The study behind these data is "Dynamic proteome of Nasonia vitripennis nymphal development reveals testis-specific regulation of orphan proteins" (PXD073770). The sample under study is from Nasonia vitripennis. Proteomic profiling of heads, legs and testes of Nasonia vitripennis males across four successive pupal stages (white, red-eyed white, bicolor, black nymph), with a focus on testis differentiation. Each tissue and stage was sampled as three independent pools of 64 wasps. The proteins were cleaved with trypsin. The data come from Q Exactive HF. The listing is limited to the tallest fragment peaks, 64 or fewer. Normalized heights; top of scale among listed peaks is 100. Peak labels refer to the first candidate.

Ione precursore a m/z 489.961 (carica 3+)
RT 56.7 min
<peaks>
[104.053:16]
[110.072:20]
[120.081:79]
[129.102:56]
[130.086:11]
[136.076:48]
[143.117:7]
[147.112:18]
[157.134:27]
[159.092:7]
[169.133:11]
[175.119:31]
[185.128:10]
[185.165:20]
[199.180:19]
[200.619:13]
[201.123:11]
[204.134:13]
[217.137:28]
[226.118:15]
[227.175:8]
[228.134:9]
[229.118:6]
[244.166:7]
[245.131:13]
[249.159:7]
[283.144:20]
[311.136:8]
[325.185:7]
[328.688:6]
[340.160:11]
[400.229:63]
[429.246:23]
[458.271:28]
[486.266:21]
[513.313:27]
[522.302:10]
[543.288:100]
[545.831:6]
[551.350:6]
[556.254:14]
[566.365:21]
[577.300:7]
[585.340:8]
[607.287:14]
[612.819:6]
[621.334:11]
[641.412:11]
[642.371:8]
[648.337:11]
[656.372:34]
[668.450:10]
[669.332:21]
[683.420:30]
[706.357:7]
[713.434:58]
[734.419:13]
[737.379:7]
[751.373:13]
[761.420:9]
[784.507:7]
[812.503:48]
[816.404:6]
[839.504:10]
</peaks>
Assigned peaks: 147.11 y1, 204.13 y2, 429.25 y5, 486.27 y6, 543.29 y7, 656.37 y8, 328.69 y8(2+), 566.37 b5, 713.43 b6, 812.50 b7, 129.10 y1-18, 130.09 y1-17, 784.51 a7, 226.12 internal PGA, 228.13 internal LGG, 325.19 internal PQV, 585.34 internal PQVLF, 120.08 immonium F
Best hit: KPQVLFVLGGPGAGK (prob. 99%)
Elemental formula: C69H114N18O17 | Monoisotopic mass: 1466.8609 Da | Matched intensity: 43% | Backbone bonds with an ion: 8 of 14 | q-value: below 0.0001 | From protein: UMP-CMP kinase (A0A7M7IPG5) | Position in protein: 40-54 | Measured neutral mass: 1466.861 Da | Residues whose order the peaks leave open: K1-L5, P11-A13
Likely interfering peptide: VKELLAQGLLPQR, charge 3, m/z 488.97; its peaks: 175.12 y1, 400.23 y3, 513.31 y4, 683.42 y6, 839.50 b8